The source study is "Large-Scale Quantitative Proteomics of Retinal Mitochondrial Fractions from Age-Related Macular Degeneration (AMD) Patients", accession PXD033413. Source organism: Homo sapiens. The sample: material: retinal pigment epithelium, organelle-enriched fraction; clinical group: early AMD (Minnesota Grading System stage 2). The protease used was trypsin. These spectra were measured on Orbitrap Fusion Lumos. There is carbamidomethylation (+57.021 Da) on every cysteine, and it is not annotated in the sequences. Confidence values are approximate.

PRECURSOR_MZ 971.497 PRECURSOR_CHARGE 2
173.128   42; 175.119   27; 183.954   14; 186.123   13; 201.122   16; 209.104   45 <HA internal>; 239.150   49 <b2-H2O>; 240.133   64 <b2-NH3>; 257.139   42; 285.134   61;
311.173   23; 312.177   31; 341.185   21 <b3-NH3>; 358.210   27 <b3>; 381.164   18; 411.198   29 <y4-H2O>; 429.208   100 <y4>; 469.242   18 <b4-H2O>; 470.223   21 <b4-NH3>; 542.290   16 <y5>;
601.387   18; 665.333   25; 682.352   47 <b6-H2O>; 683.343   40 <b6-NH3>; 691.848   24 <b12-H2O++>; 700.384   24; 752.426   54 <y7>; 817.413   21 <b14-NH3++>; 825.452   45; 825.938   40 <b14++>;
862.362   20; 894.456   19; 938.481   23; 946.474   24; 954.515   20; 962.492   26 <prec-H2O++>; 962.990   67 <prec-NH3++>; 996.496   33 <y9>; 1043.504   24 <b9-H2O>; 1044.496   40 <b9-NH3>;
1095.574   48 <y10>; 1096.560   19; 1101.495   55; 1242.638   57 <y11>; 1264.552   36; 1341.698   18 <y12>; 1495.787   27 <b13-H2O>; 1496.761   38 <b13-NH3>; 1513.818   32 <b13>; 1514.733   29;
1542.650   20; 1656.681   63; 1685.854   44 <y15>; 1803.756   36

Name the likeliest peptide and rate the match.
QKTENVFVDEPLIHATT (99%)

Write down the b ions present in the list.
b3, b13 and b14.